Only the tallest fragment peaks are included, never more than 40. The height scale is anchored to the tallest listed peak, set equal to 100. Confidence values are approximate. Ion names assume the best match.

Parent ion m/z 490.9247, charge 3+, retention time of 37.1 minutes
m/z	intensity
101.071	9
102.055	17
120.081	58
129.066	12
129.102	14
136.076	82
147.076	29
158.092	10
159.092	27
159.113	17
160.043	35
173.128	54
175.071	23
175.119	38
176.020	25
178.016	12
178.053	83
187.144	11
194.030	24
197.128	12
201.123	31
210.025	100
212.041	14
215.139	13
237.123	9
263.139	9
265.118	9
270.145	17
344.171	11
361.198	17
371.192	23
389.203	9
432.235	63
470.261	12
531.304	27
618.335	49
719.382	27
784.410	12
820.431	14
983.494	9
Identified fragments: y1+ (175.119) | y2+ (361.198) | y3+ (432.235) | y4+ (531.304) | y5+ (618.335) | y6+ (719.382) | y7+ (820.431) | y8+ (983.494) | b2+ (175.071) | b4+ (389.203) | y1-NH3+ (158.092) | y2-NH3+ (344.171) | b3-H2O+ (270.145) | b4-H2O+ (371.192) | b5-H2O+ (470.261) | a2+ (147.076) | int. SI-CO (173.128) | int. IT-CO (187.144) | int. IT-H2O (197.128) | int. SI (201.123) | int. IT (215.139) | int. YT-CO (237.123) | int. VY (263.139) | int. YT (265.118) | imm Y (136.076) | imm W (159.092)
Top candidate: SSITVYTTSVAWR
P(correct): 99%
PTMs: none | Molecular formula: C66H103N17O21 | Precursor error: +0.6 ppm | Backbone bonds with an ion: 10 of 12

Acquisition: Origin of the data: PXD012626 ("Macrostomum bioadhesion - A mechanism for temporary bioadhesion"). Sample: Macrostomum lignano. The sample: strain: DV1; material: adhesive footprints. The protein sample was treated with trypsin for digestion. The mass spectrometer used was Q Exactive, with HCD as the fragmentation method.